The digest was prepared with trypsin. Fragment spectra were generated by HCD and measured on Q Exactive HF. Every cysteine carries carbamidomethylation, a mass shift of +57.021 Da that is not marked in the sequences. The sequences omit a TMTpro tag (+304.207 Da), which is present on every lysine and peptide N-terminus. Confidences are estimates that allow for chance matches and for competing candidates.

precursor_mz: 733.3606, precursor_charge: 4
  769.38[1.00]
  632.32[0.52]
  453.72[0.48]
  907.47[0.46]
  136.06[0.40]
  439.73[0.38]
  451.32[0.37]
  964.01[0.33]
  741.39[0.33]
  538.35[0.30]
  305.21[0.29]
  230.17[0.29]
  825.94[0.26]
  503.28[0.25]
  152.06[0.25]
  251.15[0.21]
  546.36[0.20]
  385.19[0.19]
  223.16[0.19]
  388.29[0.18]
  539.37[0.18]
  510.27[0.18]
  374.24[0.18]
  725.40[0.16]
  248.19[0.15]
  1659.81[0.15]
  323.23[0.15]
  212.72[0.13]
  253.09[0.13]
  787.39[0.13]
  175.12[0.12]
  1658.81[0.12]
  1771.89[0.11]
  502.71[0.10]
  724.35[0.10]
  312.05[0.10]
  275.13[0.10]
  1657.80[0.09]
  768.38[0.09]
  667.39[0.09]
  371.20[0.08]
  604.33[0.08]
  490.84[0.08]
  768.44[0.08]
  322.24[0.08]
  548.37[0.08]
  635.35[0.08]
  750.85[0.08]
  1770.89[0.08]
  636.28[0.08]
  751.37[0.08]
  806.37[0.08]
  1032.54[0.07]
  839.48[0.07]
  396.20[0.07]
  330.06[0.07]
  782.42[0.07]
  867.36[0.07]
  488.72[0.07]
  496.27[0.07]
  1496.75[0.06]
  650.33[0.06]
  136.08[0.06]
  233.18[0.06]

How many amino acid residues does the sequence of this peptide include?
Residues: 19.

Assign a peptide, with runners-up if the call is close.
* S[Phospho]EEHHLYSNPVREEATESK 99%

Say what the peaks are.
769.38 b4-H3PO4, 632.32 b3-H3PO4, 453.72 b5-H3PO4++, 907.47 y13++, 451.32 y1, 964.01 y14++, 538.35 y2, 305.21 intact tag, 825.94 y12++, 503.28 b2-H3PO4, 251.15 internal HL, 385.19 b4-H3PO4++, 223.16 internal HL-CO, 510.27 b6-H3PO4++, 725.40 y10++, 502.71 b5++, 275.13 internal HH, 667.39 y3, 768.44 y4, 1032.54 y15++, 839.48 y5, 782.42 y11++, 867.36 b4, 136.08 immonium Y

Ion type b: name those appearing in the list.
b4 and b5.

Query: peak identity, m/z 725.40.
m/z 725.40: y10++, the last 10 residues (PVREEATESK), charge 2+.